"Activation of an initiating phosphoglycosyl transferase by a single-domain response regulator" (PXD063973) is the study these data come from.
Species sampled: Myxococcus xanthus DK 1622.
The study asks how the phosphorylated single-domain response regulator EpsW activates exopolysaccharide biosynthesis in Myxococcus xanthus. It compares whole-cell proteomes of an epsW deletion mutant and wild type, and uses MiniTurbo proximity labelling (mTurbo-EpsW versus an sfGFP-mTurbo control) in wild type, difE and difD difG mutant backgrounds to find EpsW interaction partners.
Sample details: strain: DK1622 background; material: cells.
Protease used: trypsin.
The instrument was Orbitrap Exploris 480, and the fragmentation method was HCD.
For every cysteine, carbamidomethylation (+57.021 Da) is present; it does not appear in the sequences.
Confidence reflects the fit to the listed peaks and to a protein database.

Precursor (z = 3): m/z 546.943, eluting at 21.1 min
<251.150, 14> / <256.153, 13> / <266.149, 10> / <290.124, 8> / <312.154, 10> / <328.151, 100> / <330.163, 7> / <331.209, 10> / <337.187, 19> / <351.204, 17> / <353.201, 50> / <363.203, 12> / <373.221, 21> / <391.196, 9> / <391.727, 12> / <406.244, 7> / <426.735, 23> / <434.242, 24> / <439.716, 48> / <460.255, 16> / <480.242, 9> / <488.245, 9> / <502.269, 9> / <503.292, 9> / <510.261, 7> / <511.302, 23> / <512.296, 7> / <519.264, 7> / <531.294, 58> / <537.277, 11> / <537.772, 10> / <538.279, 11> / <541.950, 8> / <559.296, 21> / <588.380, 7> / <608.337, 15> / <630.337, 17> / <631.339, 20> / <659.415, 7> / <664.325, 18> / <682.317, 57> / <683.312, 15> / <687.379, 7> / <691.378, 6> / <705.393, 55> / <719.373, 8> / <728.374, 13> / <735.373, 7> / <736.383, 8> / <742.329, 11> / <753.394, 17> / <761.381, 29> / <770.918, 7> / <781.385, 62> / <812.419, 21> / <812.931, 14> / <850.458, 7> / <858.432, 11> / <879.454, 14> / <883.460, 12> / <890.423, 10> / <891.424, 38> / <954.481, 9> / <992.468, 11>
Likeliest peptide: HASLTGDVPPPPAAPPD
P(correct): 90%
Mods: none
Protein match: Uncharacterized protein (MXAN_2454, Q1D9J9)
Position in protein: 152-168
Organism: Myxococcus xanthus
Neutral mass: 1637.807 Da
Specificity: one end was not made by the enzyme
Order not fixed by the main ion series: H1-T5, G6-D7, P11-A14
What each peak is: internal PPA = 266.15, internal DVP = 312.15, y3 = 328.15, internal PPAA = 337.19, internal PPPA = 363.20, b8++ = 391.20, internal PPPAA = 434.24, b9++ = 439.72, internal PPPPA = 460.26, b10++ = 488.25, b5 = 510.26, internal PPPPAA = 531.29, y7 = 664.33, b7 = 682.32, b16++ = 753.39, y8 = 761.38, b8 = 781.39, y9 = 858.43